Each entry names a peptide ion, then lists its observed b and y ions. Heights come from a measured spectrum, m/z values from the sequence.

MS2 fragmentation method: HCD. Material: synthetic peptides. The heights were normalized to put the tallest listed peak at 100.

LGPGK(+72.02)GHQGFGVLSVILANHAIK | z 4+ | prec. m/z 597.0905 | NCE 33
- mz:147.113 ab:22 = y1
- mz:171.113 ab:24 = b2
- mz:325.187 ab:14 = b4
- mz:331.234 ab:8 = y3
- mz:383.732 ab:22 = y7 2+
- mz:468.293 ab:10 = y4
- mz:554.780 ab:13 = b11 2+
- mz:582.336 ab:22 = y5
- mz:604.315 ab:27 = b12 2+
- mz:653.373 ab:86 = y6
- mz:660.857 ab:14 = b13 2+
- mz:766.457 ab:100 = y7
- mz:879.541 ab:59 = y8
- mz:978.609 ab:16 = y9
- mz:1065.641 ab:28 = y10

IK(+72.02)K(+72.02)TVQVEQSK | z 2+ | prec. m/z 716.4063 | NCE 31
- mz:147.113 ab:8 = y1
- mz:234.145 ab:26 = y2
- mz:314.207 ab:85 = b2
- mz:357.723 ab:1 = b5 2+
- mz:362.203 ab:21 = y3
- mz:421.753 ab:2 = b6 2+
- mz:491.246 ab:32 = y4
- mz:514.324 ab:39 = b3
- mz:535.808 ab:1 = b8 2+
- mz:559.806 ab:6 = y9 2+
- mz:590.314 ab:25 = y5
- mz:599.838 ab:1 = b9 2+
- mz:615.371 ab:6 = b4
- mz:643.354 ab:1 = b10 2+
- mz:659.864 ab:44 = y10 2+
- mz:714.440 ab:3 = b5
- mz:718.373 ab:31 = y6
- mz:817.441 ab:35 = y7
- mz:842.498 ab:4 = b6
- mz:918.489 ab:88 = y8
- mz:941.567 ab:4 = b7
- mz:1070.609 ab:1 = b8
- mz:1118.605 ab:100 = y9
- mz:1198.668 ab:1 = b9
- mz:1285.700 ab:1 = b10
- mz:1318.721 ab:5 = y10

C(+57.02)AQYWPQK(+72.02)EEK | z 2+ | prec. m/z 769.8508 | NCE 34
- mz:147.113 ab:9 = y1
- mz:276.155 ab:3 = y2
- mz:405.198 ab:2 = y3
- mz:415.716 ab:5 = y6 2+
- mz:605.314 ab:18 = y4
- mz:733.373 ab:6 = y5
- mz:830.425 ab:100 = y6
- mz:1016.505 ab:30 = y7
- mz:1179.568 ab:12 = y8
- mz:1307.627 ab:3 = y9
- mz:1378.664 ab:2 = y10

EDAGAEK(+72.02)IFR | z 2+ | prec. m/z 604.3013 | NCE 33
- mz:175.119 ab:100 = y1
- mz:245.077 ab:16 = b2
- mz:322.187 ab:89 = y2
- mz:435.271 ab:91 = y3
- mz:635.388 ab:14 = y4
- mz:764.430 ab:18 = y5
- mz:835.467 ab:10 = y6
- mz:892.489 ab:19 = y7
- mz:963.526 ab:12 = y8

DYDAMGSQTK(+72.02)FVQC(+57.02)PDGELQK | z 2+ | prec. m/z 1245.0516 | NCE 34
- mz:279.098 ab:30 = b2
- mz:388.255 ab:16 = y3
- mz:394.124 ab:73 = b3
- mz:465.162 ab:35 = b4
- mz:574.320 ab:45 = y5
- mz:689.346 ab:11 = y6
- mz:786.399 ab:100 = y7

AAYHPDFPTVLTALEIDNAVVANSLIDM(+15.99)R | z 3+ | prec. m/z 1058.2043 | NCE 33
- mz:175.119 ab:39 = y1
- mz:322.154 ab:61 = y2
- mz:437.181 ab:43 = y3
- mz:443.204 ab:49 = b4
- mz:550.264 ab:41 = b10 2+
- mz:550.265 ab:41 = y4
- mz:606.806 ab:20 = b11 2+
- mz:655.283 ab:13 = b6
- mz:657.330 ab:44 = b12 2+
- mz:663.349 ab:9 = y5
- mz:692.848 ab:15 = b13 2+
- mz:749.390 ab:11 = b14 2+
- mz:750.381 ab:28 = y6
- mz:802.352 ab:50 = b7
- mz:813.912 ab:16 = b15 2+
- mz:864.424 ab:50 = y7
- mz:870.454 ab:10 = b16 2+
- mz:935.461 ab:100 = y8
- mz:1000.452 ab:33 = b9
- mz:1020.507 ab:57 = b19 2+
- mz:1034.530 ab:95 = y9
- mz:1037.546 ab:31 = y19 2+
- mz:1099.521 ab:81 = b10
- mz:1133.598 ab:57 = y10
- mz:1204.635 ab:18 = y11
- mz:1212.605 ab:41 = b11
- mz:1313.652 ab:20 = b12
- mz:1318.678 ab:15 = y12
- mz:1384.690 ab:38 = b13
- mz:1433.705 ab:25 = y13
- mz:1497.774 ab:25 = b14
- mz:1515.766 ab:8 = y27 2+
- mz:1546.789 ab:14 = y14
- mz:1626.816 ab:25 = b15
- mz:1675.832 ab:14 = y15
- mz:1739.900 ab:8 = b16